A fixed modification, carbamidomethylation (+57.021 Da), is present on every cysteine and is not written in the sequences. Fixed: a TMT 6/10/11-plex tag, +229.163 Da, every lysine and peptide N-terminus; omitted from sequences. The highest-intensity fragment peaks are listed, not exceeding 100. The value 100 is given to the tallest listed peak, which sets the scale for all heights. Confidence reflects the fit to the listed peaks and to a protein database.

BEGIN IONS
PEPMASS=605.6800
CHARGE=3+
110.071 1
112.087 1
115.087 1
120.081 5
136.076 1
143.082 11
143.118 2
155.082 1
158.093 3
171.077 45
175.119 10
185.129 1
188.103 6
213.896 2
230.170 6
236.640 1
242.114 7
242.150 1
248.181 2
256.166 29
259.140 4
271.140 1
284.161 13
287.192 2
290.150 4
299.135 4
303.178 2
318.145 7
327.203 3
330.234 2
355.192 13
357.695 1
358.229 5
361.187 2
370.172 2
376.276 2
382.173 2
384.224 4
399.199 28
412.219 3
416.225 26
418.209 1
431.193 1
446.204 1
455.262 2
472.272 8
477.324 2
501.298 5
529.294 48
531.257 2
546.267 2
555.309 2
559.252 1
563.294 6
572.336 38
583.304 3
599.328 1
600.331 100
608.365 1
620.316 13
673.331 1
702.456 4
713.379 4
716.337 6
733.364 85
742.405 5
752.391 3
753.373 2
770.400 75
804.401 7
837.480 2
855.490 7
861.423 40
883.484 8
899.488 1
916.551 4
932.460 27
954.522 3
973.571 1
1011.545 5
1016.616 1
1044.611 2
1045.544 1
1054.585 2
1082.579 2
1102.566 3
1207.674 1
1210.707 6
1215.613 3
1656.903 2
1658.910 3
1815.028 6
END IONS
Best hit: KDVDGAYMTK (good, 90%)
Mods: only the fixed ones
Chemical formula: C72[13C]12H138N15[15N]3O23S
Theoretical neutral mass: 1814.0217 Da
Bonds covered: 7 of 9
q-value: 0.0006
Source protein: Keratin, type II cytoskeletal 1 (KRT1, P04264)
Protein positions: 289-298
Residues the ladder does not order: K1-D2, V3-D4
Assignments: y1 (376.28), y2 (477.32), y3 (608.37), y6 (899.49), b2 (702.46), b4 (916.55), b5 (973.57), b6 (1044.61), b7 (1207.67), a6 (1016.62), prec (1815.03), Y immonium (136.08), whole tag (230.17)

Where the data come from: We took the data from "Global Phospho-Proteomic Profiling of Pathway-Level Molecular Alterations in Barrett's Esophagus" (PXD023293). Organism: Homo sapiens. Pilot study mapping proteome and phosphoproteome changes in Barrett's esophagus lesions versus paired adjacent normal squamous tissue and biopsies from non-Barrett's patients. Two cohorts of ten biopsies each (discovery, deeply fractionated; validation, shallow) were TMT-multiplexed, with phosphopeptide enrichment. The sample: material: esophageal biopsy; multiplexed: Barrett's esophagus, paired adjacent normal and non-Barrett's control biopsies. The digest was prepared with trypsin. Measured on Q Exactive HF-X. Peaks come from MaxQuant's processed lists, in which most multiply charged fragments are given as 1+.